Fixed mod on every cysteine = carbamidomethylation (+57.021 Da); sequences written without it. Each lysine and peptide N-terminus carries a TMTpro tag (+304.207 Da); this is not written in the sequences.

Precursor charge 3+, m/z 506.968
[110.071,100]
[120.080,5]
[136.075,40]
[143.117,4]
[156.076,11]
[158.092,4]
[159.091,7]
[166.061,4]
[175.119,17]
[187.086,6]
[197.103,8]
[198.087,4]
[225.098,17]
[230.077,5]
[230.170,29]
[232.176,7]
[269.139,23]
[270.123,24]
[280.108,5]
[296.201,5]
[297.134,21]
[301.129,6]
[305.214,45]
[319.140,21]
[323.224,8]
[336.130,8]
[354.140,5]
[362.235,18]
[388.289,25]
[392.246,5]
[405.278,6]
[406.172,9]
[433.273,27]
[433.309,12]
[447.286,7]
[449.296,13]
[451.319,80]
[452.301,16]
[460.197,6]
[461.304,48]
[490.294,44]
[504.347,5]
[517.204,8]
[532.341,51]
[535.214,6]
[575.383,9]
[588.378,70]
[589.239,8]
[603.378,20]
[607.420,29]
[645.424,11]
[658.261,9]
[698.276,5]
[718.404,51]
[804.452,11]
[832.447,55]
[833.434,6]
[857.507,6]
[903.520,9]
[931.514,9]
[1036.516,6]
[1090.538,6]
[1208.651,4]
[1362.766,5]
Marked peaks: y1 +K 451.32, y2 +H 588.38, b1 +Q 433.27, b2 +G 490.29, b3 +L 603.38, b4 +D 718.40, b5 +N 832.45, b6 +V 931.51, y1-H2O 433.31, a1 405.28, a3 575.38, a5 804.45, a6 903.52, internal-DN 230.08, imm. H 110.07, tag ion 305.21
Likeliest peptide: QGLDNVHK (99%)
Modifications: only the fixed ones
Calculated mass: 1517.8811 Da
Explained intensity: 48%
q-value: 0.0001

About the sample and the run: The biological source of the sample is Mus musculus. Conditions of this sample: material: chondrocytes; extract: total protein (unenriched); fraction: 04. Proteolysis: trypsin. Data were collected on Orbitrap Fusion Lumos.